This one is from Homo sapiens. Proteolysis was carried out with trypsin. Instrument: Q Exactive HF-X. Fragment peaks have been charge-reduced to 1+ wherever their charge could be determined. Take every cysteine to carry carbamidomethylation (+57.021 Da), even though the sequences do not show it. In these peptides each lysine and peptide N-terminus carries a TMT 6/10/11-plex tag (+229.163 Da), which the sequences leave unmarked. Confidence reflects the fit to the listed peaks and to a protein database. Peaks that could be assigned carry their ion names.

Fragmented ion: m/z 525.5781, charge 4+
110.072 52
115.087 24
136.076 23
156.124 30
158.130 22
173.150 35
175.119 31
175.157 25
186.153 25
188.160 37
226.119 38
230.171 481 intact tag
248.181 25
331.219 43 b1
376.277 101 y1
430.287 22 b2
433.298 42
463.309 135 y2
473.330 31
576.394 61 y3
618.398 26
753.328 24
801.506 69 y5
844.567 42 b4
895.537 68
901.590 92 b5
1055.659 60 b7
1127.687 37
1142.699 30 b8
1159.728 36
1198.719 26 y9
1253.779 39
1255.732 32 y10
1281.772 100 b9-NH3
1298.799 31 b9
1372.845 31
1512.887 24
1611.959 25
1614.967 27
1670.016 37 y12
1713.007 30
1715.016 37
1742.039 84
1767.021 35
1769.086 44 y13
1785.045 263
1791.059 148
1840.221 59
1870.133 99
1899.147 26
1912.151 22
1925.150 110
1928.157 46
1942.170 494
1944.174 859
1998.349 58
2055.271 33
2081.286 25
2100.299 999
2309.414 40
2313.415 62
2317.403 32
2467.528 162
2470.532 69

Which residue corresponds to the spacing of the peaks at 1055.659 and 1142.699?
The gap comes to 87.040. The residue that fits is serine (S), residue mass 87.032.

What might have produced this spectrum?
TVGKGPGSRPQISK
Match confidence: 0.99
Not ruled out: nothing close

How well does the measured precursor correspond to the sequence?
From the calculated m/z, 525.5781, an error of +0.1 ppm follows.

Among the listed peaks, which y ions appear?
y1, y2, y3, y5, y9, y10, y12 and y13.